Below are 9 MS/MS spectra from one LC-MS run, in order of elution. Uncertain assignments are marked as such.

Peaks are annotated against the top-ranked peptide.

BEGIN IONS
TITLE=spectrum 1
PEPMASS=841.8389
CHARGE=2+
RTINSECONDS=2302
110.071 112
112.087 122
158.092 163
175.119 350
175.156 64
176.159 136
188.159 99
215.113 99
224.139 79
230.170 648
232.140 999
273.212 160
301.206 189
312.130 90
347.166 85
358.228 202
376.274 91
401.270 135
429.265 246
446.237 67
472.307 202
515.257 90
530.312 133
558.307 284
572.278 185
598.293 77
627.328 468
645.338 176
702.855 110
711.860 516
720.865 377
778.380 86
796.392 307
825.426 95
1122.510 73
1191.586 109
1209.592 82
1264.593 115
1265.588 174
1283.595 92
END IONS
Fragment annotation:
y1 +R: 175.119
y2 +G: 232.140
y3 +D: 347.166
y4 +V: 446.237
b1 +[TMT6plex]-A: 301.206
b2 +G: 358.228
b3 +A: 429.265
b4 +E: 558.307
b5 +S: 645.338
y1-NH3: 158.092
y2-NH3: 215.113
y5-H3PO4: 515.257
b5-H2O: 627.328
b7-H3PO4: 825.426
a1: 273.212
a3: 401.270
a4: 530.312
Imm-R-NH3: 112.087
cleaved tag: 230.170
What it could be:
1. [TMT6plex]-AGAESPT[Phospho]M[Oxidation]S[Phospho]VDGR [likely]
2. [TMT6plex]-AGAES[Phospho]PTM[Oxidation]S[Phospho]VDGR [long shot]
Too few site-determining ions to place the modification firmly.
Taxon: Homo sapiens

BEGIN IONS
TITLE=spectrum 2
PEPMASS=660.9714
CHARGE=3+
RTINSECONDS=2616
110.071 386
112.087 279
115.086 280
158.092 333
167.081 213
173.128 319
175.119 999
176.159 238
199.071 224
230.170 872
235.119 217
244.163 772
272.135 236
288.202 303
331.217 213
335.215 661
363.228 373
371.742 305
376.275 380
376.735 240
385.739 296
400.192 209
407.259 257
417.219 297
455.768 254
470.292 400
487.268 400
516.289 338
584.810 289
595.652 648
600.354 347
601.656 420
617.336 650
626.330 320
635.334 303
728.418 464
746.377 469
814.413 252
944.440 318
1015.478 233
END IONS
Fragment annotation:
y1 +R: 175.119
y3 +QN: 417.219
y4 +V: 516.289
y5 +T: 617.336
y6 +E: 746.377
b1 +[TMT6plex]-T: 331.217
b2++ +R: 244.163
y1-NH3: 158.092
y2-NH3: 272.135
y3-NH3: 400.192
y8-H3PO4: 944.440
y9-H3PO4: 1015.478
b2-NH3: 470.292
b4-H3PO4++: 335.215
b5-H3PO4++: 385.739
Imm-R-NH3: 112.087
cleaved tag: 230.170
What it could be:
1. [TMT6plex]-TRLS[Phospho]TAS[Phospho]EETVQNR [very likely]
Bond coverage: 7 of 13
Taxon: Homo sapiens
Residues whose order the peaks leave open: L3-E8, Q12-N13

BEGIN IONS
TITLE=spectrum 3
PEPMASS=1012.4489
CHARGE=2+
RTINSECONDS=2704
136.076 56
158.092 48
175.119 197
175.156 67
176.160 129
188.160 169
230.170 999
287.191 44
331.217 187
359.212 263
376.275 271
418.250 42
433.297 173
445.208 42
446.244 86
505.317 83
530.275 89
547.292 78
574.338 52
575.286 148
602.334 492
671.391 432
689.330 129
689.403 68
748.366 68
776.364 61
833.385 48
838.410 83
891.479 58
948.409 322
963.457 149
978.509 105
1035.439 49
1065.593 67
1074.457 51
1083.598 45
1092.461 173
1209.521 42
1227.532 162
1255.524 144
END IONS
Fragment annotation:
y1 +K[TMT6plex]: 376.275
y2 +E: 505.317
b1 +[TMT6plex]-E: 359.212
b2 +S: 446.244
b3 +E: 575.286
b4 +N: 689.330
b5 +S: 776.364
b6 +G: 833.385
b7 +D: 948.409
b8 +S: 1035.439
b9 +G: 1092.461
b10 +Y: 1255.524
y3-H3PO4: 574.338
y4-H3PO4: 671.391
y6-H3PO4: 891.479
y7-H3PO4: 978.509
b9-H2O: 1074.457
a1: 331.217
a2: 418.250
a3: 547.292
a5: 748.366
a10: 1227.532
precursor-H3PO4++: 963.457
Imm-Y: 136.076
cleaved tag: 230.170
What it could be:
1. [TMT6plex]-ESENSGDSGYPS[Phospho]EK[TMT6plex] [near certain]
Bond coverage: 12 of 13
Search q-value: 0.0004
Taxon: Homo sapiens
Residues whose order the peaks leave open: P11-S12

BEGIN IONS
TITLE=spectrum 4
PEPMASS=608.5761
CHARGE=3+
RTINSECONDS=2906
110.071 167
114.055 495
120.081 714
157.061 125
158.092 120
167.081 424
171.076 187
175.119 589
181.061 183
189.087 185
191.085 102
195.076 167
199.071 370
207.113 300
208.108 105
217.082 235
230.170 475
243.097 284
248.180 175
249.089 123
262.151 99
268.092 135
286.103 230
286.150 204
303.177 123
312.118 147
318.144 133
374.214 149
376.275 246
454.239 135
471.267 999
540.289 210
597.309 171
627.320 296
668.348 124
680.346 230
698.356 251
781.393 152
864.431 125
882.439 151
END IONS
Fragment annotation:
y1 +R: 175.119
y2 +Q: 303.177
y3 +A: 374.214
y4 +P: 471.267
b1 +[Acetyl]-A: 114.055
b2 +E: 243.097
y1-NH3: 158.092
y2-NH3: 286.150
y4-NH3: 454.239
y5-H3PO4: 540.289
y6-H3PO4: 627.320
y7-H3PO4: 698.356
b3-H2O: 312.118
ES-CO internal: 189.087
ES-H2O internal: 199.071
ES internal: 217.082
TM[Oxidation] internal: 249.089
Imm-F: 120.081
What it could be:
1. [Acetyl]-AESSESFTM[Oxidation]ASS[Phospho]PAQR [very likely]
2. [Acetyl]-AESSESFTM[Oxidation]AS[Phospho]SPAQR [long shot]
Too few site-determining ions to place the modification firmly.
Bond coverage: 6 of 15
Taxon: Homo sapiens
Residues whose order the peaks leave open: S3-S12

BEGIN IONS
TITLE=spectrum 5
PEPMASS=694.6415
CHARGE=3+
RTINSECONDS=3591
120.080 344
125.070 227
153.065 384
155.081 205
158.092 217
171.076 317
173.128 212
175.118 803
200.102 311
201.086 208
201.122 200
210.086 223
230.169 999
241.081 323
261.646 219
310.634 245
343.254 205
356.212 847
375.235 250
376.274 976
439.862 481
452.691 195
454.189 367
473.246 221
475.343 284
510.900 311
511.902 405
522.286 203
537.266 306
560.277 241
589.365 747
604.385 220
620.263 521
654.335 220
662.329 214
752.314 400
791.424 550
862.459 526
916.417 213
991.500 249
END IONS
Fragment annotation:
y1 +R: 175.118
y3 +SI: 375.235
y5 +TL: 589.365
y7 +SD: 791.424
y8 +A: 862.459
y9 +E: 991.500
b2 +[TMT6plex]-GS[Phospho]: 454.189
b6: 752.314
y1-NH3: 158.092
b2-H3PO4: 356.212
b4-H2O: 620.263
b6-H3PO4: 654.335
cleaved tag: 230.169
What it could be:
1. [TMT6plex]-GS[Phospho]PSGGST[Phospho]AEASDTLSIR [toss-up]
2. [TMT6plex]-GS[Phospho]PSGGS[Phospho]TAEASDTLSIR [long shot]
Too few site-determining ions to place the modification firmly.
Taxon: Homo sapiens

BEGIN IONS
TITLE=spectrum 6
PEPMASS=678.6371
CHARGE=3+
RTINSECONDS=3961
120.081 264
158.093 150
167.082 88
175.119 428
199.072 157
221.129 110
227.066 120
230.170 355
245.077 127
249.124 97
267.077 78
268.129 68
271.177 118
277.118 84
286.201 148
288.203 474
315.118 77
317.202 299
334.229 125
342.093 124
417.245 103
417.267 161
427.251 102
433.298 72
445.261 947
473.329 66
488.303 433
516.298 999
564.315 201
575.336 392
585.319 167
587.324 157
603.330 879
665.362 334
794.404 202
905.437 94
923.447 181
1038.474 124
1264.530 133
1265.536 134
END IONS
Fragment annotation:
y1 +R: 175.119
y2 +L: 288.203
y3 +E: 417.245
y4 +F: 564.315
y5 +T: 665.362
y6 +E: 794.404
y7 +E: 923.447
y8 +D: 1038.474
b1 +[TMT6plex]-S: 317.202
b2 +Q: 445.261
b3 +A: 516.298
b4 +S: 603.330
y1-NH3: 158.093
y2-NH3: 271.177
y7-H2O: 905.437
b2-H2O: 427.251
b4-H2O: 585.319
a2: 417.267
a3: 488.303
a4: 575.336
TF-CO internal: 221.129
ED-H2O internal: 227.066
ED internal: 245.077
TF internal: 249.124
FE internal: 277.118
Imm-F: 120.081
cleaved tag: 230.170
What it could be:
1. [TMT6plex]-SQASPS[Phospho]EDEETFELR [very likely]
Bond coverage: 12 of 14
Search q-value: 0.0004
Taxon: Homo sapiens
Residues whose order the peaks leave open: P5-E7

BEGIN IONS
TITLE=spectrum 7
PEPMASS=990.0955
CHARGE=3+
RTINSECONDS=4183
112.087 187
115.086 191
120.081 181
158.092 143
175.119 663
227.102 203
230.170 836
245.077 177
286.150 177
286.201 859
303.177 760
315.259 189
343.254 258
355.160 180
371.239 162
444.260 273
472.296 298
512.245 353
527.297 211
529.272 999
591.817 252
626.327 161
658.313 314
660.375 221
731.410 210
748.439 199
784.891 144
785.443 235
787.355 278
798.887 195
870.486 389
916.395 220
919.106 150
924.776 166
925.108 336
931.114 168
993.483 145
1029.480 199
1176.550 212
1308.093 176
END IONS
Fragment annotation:
y1 +R: 175.119
y2 +Q: 303.177
y4 +PE: 529.272
y5 +E: 658.313
y6 +E: 787.355
y7 +E: 916.395
y8 +L: 1029.480
y9 +F: 1176.550
b1 +[TMT6plex]-L: 343.254
b2 +E: 472.296
b4 +ST: 660.375
b5 +A: 731.410
b6++ +R: 444.260
y1-NH3: 158.092
y2-NH3: 286.150
y4-NH3: 512.245
b6-NH3: 870.486
b8-H3PO4++: 527.297
b9-H3PO4++: 591.817
a1: 315.259
EP internal: 227.102
PEQ internal: 355.160
Imm-R-NH3: 112.087
Imm-F: 120.081
cleaved tag: 230.170
What it could be:
1. [TMT6plex]-LESTARPS[Phospho]ESS[Phospho]EEFLEEEPEQR [toss-up]
2. [TMT6plex]-LESTARPS[Phospho]ES[Phospho]SEEFLEEEPEQR [toss-up]
Too few site-determining ions to place the modification firmly.
Taxon: Homo sapiens

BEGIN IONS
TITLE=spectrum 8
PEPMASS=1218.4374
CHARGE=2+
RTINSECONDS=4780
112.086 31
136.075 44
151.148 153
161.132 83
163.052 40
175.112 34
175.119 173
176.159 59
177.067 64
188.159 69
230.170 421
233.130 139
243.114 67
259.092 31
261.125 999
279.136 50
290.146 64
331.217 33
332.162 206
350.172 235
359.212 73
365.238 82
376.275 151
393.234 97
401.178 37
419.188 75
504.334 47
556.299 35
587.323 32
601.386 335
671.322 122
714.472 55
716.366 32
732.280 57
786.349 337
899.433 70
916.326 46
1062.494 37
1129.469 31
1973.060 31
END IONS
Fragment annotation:
y1 +R: 175.119
y2 +D: 290.146
y3 +E: 419.188
b1 +[TMT6plex]-Y: 393.234
b2 +Y: 556.299
b3 +D: 671.322
b4 +D: 786.349
b5 +I: 899.433
b6 +Y: 1062.494
y3-H2O: 401.178
y6-H3PO4: 732.280
a1: 365.238
Imm-R-NH3: 112.086
Imm-Y: 136.075
cleaved tag: 230.170
What it could be:
1. [TMT6plex]-YYDDIYFDS[Phospho]DS[Phospho]EDEDR [very likely]
Bond coverage: 9 of 15
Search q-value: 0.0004
Taxon: Homo sapiens
Residues whose order the peaks leave open: F7-D13

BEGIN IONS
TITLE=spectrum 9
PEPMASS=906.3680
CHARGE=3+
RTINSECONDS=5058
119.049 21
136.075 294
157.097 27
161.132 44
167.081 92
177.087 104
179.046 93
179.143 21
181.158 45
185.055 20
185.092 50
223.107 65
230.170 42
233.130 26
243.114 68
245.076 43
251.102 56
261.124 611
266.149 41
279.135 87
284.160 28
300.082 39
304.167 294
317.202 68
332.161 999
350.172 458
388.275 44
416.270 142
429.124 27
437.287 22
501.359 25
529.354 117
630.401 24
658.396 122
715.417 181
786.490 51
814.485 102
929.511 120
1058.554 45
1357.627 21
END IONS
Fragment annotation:
y2 +SA: 177.087
b1 +[TMT6plex]-S: 317.202
b2 +V: 416.270
b3 +I: 529.354
b4 +E: 658.396
b5 +G: 715.417
b6 +V: 814.485
b7 +D: 929.511
b8 +E: 1058.554
b11-H3PO4: 1357.627
a2: 388.275
a3: 501.359
a4: 630.401
a6: 786.490
VYS-H2O internal: 332.161
VYS internal: 350.172
Imm-Y: 136.075
cleaved tag: 230.170
What it could be:
1. [TMT6plex]-SVIEGVDEDS[Phospho]DISDDEPS[Phospho]VYSA [long shot]
2. [TMT6plex]-SVIEGVDEDSDIS[Phospho]DDEPS[Phospho]VYSA [long shot]
3. [TMT6plex]-SVIEGVDEDS[Phospho]DIS[Phospho]DDEPSVYSA [long shot]
4. [TMT6plex]-SVIEGVDEDSDISDDEPS[Phospho]VY[Phospho]SA [long shot]
Too few site-determining ions to place the modification firmly.

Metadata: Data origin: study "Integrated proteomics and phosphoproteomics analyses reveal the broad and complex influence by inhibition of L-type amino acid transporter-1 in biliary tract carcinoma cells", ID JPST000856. Sampled organism(s): Homo sapiens. Cells treated with JPH203 for 1 day; proteins digested, TMT-labelled, phosphopeptides enriched by immobilized metal affinity chromatography (IMAC) or whole proteome analysed; fractionated; LC-MS/MS on Q Exactive with MS2-based TMT quantitation. Protease for the digest: trypsin. Recorded on Q Exactive.